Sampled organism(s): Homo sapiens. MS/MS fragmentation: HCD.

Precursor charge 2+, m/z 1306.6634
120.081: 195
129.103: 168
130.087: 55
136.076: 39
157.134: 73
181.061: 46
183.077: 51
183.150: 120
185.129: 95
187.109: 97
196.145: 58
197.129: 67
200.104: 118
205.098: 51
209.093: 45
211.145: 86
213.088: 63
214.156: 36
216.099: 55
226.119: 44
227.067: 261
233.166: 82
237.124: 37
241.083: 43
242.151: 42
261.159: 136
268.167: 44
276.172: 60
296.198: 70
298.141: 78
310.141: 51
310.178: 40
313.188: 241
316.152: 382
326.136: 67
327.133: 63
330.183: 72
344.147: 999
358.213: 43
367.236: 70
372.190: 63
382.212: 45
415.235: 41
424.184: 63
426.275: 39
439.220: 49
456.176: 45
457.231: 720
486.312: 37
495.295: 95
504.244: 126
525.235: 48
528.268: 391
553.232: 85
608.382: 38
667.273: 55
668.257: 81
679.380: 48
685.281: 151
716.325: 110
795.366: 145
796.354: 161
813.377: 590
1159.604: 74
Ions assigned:
- 120.081: Imm-F
- 129.103: y1-H2O+
- 130.087: y1-NH3+
- 157.134: int LA-CO
- 183.150: int LP-CO
- 185.129: int LA
- 211.145: int LP
- 213.088: int PD
- 227.067: b2-H2O+
- 261.159: y2+
- 276.172: int FK
- 310.141: int PPD
- 316.152: a3+
- 326.136: b3-H2O+
- 327.133: int PDN
- 344.147: b3+
- 358.213: int PIF
- 372.190: y3-H2O+
- 424.184: int PPDN
- 439.220: b4-H2O+
- 456.176: int PDNE
- 457.231: b4+
- 486.312: int PIFK
- 504.244: y4+
- 528.268: b5+
- 553.232: int PPDNE
- 667.273: int PPDNEN
- 716.325: y6+
- 795.366: y7-H2O+
- 796.354: y7-NH3+
- 813.377: y7+
Sequences that fit: {"[Acetyl]-SDVLALPIFKQEESSLPPDNENK": "90%"}
Theoretical neutral mass: 2611.3017 Da | Explained intensity: 72% | Cleavages seen: 7 of 22 | Protein match: Alpha-globin transcription factor CP2 (TFCP2, Q12800) | Precursor neutral mass: 2611.312 Da